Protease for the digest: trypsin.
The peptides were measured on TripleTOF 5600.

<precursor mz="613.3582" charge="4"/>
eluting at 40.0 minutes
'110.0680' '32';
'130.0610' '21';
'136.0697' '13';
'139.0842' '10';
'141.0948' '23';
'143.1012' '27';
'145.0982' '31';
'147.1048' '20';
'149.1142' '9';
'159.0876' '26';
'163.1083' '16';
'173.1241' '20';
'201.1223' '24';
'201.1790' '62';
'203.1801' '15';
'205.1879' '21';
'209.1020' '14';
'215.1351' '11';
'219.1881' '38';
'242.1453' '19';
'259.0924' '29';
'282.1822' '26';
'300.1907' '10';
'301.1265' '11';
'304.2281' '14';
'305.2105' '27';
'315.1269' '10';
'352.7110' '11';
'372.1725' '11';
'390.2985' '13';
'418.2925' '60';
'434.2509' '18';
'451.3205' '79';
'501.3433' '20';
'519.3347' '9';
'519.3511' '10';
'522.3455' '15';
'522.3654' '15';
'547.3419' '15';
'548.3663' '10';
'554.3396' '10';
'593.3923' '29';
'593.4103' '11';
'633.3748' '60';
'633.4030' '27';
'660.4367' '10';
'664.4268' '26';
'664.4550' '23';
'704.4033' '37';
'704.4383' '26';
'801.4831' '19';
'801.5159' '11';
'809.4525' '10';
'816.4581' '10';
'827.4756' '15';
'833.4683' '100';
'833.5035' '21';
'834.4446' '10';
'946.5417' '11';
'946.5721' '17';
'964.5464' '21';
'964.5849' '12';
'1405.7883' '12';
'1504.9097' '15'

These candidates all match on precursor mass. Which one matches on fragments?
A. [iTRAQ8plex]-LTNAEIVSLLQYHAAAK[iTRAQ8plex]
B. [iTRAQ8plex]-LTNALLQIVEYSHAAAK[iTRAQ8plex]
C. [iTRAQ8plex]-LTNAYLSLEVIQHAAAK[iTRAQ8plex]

Pick A, [iTRAQ8plex]-LTNAEIVSLLQYHAAAK[iTRAQ8plex].

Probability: 99%
Fragment annotation:
  110.07 H immonium
  282.18 int(IVS-H2O)
  300.19 int(IVS)
  305.21 intact tag
  315.13 int(NAE)
  390.30 a1+
  418.29 b1+
  451.32 y1+
  501.34 b2-H2O+
  519.35 b2+
  522.35 y2+
  593.39 y3+
  633.37 b3+
  664.43 y4+
  704.44 b4+
  801.48 y5+
  833.47 b5+
  946.54 b6+
  964.55 y6+
  1405.79 y10+